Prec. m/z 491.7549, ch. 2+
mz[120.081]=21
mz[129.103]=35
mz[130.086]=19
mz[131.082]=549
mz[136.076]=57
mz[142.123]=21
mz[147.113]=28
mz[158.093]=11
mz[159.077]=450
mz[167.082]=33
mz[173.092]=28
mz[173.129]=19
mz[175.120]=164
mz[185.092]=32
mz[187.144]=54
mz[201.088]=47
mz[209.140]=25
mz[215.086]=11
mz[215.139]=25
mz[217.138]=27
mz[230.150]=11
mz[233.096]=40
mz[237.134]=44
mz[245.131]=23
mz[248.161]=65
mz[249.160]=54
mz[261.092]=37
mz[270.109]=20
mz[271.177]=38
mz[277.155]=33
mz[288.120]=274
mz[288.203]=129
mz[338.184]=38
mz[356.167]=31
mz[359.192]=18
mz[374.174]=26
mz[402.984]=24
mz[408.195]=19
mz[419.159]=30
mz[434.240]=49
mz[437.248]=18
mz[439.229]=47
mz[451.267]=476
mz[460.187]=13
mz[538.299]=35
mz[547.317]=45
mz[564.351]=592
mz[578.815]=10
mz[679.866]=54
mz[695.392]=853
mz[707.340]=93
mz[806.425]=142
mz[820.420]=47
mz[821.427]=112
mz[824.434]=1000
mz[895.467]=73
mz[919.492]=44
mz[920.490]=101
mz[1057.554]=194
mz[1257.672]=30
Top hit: SAEMLYLR (toss-up); else SAEMLYIR (toss-up)
The sequence fits with Ile and with Leu.
Measured neutral mass: 981.495 Da
Explained peaks (top candidate): 131.082 is a2, 136.076 is imm(Y), 158.093 is y1-NH3, 159.077 is b2, 173.092 is int. AE-CO, 175.120 is y1, 201.088 is int. AE, 217.138 is int. ML-CO, 233.096 is int. EM-CO, 245.131 is int. ML, 249.160 is int. LY-CO, 261.092 is int. EM, 270.109 is b3-H2O, 271.177 is y2-NH3, 277.155 is int. LY, 288.120 is b3, 288.203 is y2, 356.167 is int. EML-H2O, 374.174 is int. EML, 408.195 is int. MLY, 419.159 is b4, 434.240 is y3-NH3, 439.229 is y7-H2O(2+), 451.267 is y3, 564.351 is y4, 695.392 is y5, 806.425 is y6-H2O, 824.434 is y6, 895.467 is y7

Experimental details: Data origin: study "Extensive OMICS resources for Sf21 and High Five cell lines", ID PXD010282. Organisms in this study: Spodoptera frugiperda and Trichoplusia ni. The peptides result from digestion with trypsin. Charge deconvolution was applied to those fragments whose charge was readable.